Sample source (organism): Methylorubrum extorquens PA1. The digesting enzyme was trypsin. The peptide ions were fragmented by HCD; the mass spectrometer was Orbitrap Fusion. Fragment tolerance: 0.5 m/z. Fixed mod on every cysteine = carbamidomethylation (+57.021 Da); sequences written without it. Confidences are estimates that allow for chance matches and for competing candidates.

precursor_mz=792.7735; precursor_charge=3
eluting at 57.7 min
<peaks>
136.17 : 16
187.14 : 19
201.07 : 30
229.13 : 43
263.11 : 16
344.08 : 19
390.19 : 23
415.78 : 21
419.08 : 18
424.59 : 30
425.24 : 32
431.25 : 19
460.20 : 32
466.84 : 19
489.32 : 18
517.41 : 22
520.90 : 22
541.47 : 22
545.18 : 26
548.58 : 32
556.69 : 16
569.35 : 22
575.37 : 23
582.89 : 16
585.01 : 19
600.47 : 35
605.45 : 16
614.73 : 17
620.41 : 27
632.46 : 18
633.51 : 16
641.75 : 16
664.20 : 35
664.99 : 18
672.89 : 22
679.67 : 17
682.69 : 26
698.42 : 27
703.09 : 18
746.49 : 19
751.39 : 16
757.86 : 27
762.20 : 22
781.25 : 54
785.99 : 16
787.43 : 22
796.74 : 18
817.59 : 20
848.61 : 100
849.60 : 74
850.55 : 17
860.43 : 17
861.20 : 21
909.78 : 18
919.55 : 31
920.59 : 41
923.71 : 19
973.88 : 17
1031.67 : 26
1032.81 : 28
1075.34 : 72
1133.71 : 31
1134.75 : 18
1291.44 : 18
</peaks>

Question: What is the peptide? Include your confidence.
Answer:
  VENSDIKVGSTLTIAPYVVKDK | 99%

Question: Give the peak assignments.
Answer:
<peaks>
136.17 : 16 immonium Y
187.14 : 19 none
201.07 : 30 a2
229.13 : 43 b2
263.11 : 16 none
344.08 : 19 none
390.19 : 23 y3
415.78 : 21 none
419.08 : 18 none
424.59 : 30 none
425.24 : 32 y7++
431.25 : 19 none
460.20 : 32 y8++
466.84 : 19 none
489.32 : 18 y4
517.41 : 22 none
520.90 : 22 none
541.47 : 22 none
545.18 : 26 b5
548.58 : 32 none
556.69 : 16 none
569.35 : 22 none
575.37 : 23 none
582.89 : 16 none
585.01 : 19 none
600.47 : 35 none
605.45 : 16 none
614.73 : 17 none
620.41 : 27 none
632.46 : 18 none
633.51 : 16 none
641.75 : 16 none
664.20 : 35 none
664.99 : 18 none
672.89 : 22 b13++
679.67 : 17 none
682.69 : 26 none
698.42 : 27 none
703.09 : 18 none
746.49 : 19 y14++
751.39 : 16 y6
757.86 : 27 none
762.20 : 22 none
781.25 : 54 none
785.99 : 16 none
787.43 : 22 none
796.74 : 18 none
817.59 : 20 none
848.61 : 100 y7
849.60 : 74 none
850.55 : 17 none
860.43 : 17 y16++
861.20 : 21 none
909.78 : 18 none
919.55 : 31 y8
920.59 : 41 none
923.71 : 19 none
973.88 : 17 none
1031.67 : 26 none
1032.81 : 28 y9
1075.34 : 72 none
1133.71 : 31 y10
1134.75 : 18 y10 M+1
1291.44 : 18 none
</peaks>

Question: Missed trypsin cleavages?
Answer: Yes, 2: after K7 and K20.

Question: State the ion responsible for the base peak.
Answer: The ion at m/z 848.61 is y7, corresponding to the last 7 residues (PYVVKDK), charge 1+.

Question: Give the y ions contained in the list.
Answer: y3, y4, y6, y7, y8, y9, y10, y14 and y16.